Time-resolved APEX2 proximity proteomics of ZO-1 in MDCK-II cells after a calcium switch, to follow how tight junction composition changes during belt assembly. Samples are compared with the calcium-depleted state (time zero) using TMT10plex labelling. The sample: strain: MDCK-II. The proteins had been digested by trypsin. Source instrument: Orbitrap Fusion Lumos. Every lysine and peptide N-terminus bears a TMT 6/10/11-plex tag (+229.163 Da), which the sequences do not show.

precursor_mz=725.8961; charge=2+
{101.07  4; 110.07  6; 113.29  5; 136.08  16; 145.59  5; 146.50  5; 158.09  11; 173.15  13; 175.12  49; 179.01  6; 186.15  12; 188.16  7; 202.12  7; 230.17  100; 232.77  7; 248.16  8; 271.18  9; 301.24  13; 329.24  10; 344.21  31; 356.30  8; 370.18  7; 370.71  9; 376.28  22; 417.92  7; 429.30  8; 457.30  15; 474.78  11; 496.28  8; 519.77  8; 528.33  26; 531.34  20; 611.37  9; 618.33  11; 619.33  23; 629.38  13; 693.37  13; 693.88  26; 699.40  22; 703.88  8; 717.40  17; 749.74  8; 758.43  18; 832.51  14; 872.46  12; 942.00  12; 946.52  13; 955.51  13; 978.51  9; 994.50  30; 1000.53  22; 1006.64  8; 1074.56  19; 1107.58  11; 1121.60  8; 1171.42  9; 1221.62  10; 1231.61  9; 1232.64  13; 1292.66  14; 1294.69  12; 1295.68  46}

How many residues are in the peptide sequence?
Residues: 10.

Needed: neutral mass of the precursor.
The calculation (m/z − 1.00728) × 2 returns 1449.778 Da.

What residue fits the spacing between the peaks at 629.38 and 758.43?
The residue matching the gap of 129.05 is glutamate (E), residue mass 129.04.

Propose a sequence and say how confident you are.
NLATENQYLR (high, 99%)

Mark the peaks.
{"101.07": "Q immonium", "136.08": "Y immonium", "158.09": "y1-NH3", "175.12": "y1", "230.17": "intact tag", "271.18": "y2-NH3", "344.21": "b1", "429.30": "a2", "457.30": "b2", "528.33": "b3", "611.37": "b4-H2O", "629.38": "b4", "693.37": "y5", "758.43": "b5", "872.46": "b6", "994.50": "y8", "1000.53": "b7", "1107.58": "y9"}

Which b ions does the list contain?
b1, b2, b3, b4, b5, b6 and b7.